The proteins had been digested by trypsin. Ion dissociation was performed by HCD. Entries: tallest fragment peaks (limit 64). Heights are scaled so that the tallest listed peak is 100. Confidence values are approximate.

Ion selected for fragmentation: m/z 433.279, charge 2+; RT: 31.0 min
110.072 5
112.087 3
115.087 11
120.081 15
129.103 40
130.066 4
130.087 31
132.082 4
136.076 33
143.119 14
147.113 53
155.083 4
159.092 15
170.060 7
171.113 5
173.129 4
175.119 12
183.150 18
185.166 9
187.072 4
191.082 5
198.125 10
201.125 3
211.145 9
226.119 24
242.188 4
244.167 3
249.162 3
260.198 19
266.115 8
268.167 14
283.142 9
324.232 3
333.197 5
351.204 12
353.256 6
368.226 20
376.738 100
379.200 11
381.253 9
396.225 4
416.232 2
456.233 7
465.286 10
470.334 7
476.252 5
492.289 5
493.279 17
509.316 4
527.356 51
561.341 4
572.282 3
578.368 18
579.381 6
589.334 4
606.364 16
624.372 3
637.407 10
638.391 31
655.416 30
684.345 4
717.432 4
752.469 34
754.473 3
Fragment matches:
147.113: y1
260.198: y2
470.334: y4
527.356: y5
655.416: y6
752.469: y7
376.738: y7^2+
211.145: b2
396.225: b4
493.279: b5
606.364: b6
129.103: y1-H2O
130.087: y1-NH3
242.188: y2-H2O
638.391: y6-NH3
368.226: y7-NH3^2+
379.200: b4-NH3
476.252: b5-NH3
589.334: b6-NH3
183.150: a2
465.286: a5
578.368: a6
155.083: GP internal
198.125: PQ-CO internal
226.119: PQ internal
268.167: GPL internal
283.142: PQG internal
381.253: GPLL internal
Top hit: LPQGPLLK [99%]
PTMs: none
Chemical formula: C41H72N10O10
Monoisotopic mass: 864.5433 Da
Matched intensity: 71%
Cleavages seen: 7 of 7
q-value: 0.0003
Precursor neutral mass: 864.543 Da